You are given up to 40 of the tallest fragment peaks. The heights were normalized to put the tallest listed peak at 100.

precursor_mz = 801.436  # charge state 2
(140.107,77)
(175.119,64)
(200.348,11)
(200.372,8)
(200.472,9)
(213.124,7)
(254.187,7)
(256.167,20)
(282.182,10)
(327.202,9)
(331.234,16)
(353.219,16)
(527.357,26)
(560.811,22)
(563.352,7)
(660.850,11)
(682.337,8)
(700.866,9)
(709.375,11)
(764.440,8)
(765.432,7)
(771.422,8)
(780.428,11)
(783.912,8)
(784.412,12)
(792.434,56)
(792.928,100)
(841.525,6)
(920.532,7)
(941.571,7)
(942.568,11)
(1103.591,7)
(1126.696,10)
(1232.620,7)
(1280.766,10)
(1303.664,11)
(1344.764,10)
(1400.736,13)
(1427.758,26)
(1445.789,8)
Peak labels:
175.119,y1
920.532,y6
560.811,y8^2
660.850,y10^2
709.375,y11^2
282.182,b2
353.219,b3
682.337,b6
1427.758,b11
1103.591,y8-NH3
1232.620,y9-NH3
1303.664,y10-NH3
700.866,y11-NH3^2
254.187,a2
792.434,prec-H2O^2
792.928,prec-NH3^2
Best hit: K(+56.03)PAEAERYK(+56.03)LER (prob. 0.90)
Elemental formula: C71H116N20O22 | Theoretical neutral mass: 1600.8573 Da | Intensity explained: 54% | Bonds covered: 6 of 11 | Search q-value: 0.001 | Protein match: Flotillin-1 (FLOT1, O75955) | Species: Homo sapiens | Precursor neutral mass: 1600.857 Da

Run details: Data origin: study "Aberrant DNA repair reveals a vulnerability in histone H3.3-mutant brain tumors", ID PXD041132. The sample was sourced from Homo sapiens. Experimental condition: strain: U2OS; material: cells (histone gel bands from total extract). The proteins had been digested by trypsin. The instrument in this experiment was Q Exactive HF; ions were fragmented by HCD.